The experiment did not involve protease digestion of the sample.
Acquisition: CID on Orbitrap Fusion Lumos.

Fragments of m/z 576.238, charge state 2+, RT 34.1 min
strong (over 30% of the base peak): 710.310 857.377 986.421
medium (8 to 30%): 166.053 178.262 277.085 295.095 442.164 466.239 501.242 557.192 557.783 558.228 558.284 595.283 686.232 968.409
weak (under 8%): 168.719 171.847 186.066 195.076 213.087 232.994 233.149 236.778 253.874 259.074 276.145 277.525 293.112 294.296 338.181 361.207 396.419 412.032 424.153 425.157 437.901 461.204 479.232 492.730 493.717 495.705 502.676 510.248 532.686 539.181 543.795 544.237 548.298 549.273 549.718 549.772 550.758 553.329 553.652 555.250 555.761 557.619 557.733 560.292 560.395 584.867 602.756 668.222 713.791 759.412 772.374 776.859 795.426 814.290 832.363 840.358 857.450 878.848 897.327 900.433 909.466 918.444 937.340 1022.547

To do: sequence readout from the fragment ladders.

For the precursor at m/z 576.238 in charge state 2+, the neutral mass is 1150.461 Da.

y series, reading in from the C-terminus, initial value water plus a proton (19.018):
y1 166.053: +147.035 = M(+15.99)
y2 295.095: +129.042 = E
y3 442.164: +147.069 = F
y4 557.192: +115.028 = D
y5 686.232: +129.040 = E
y6 814.290: +128.058 = Q
Between the last y ion and the whole peptide (MH+): 337.18 = an unassigned stretch

b fragments, read from the N-terminus, starting with one proton (1.007):
b(n) 338.181: +337.174 = an unassigned stretch
b(n) 466.239: +128.058 = Q
b(n) 595.283: +129.044 = E
b(n) 710.310: +115.027 = D
b(n) 857.377: +147.067 = F
b(n) 986.421: +129.044 = E
From: last b ion; to: whole peptide (MH+ - H2O); difference: 147.04 = M(+15.99)

Result: [337.174]QEDFEM(ox), incomplete where a mass is shown.

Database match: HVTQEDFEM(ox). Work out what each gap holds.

HVT accounts for the 337.174 gap (calc. 337.175).
The peptide's calculated mass is 1150.460 Da.

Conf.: 99%
Peak annotations:
166.053,y(1) +M(ox)
295.095,y(2) +E
442.164,y(3) +F
557.192,y(4) +D
686.232,y(5) +E
814.290,y(6) +Q
338.181,b(3) +HVT
466.239,b(4) +Q
595.283,b(5) +E
710.310,b(6) +D
857.377,b(7) +F
986.421,b(8) +E
493.717,b(8)++
277.085,y(2)-H2O
424.153,y(3)-H2O
539.181,y(4)-H2O
668.222,y(5)-H2O
897.327,y(7)-H2O
840.358,b(7)-NH3
968.409,b(8)-H2O
544.237,p-CH4SO++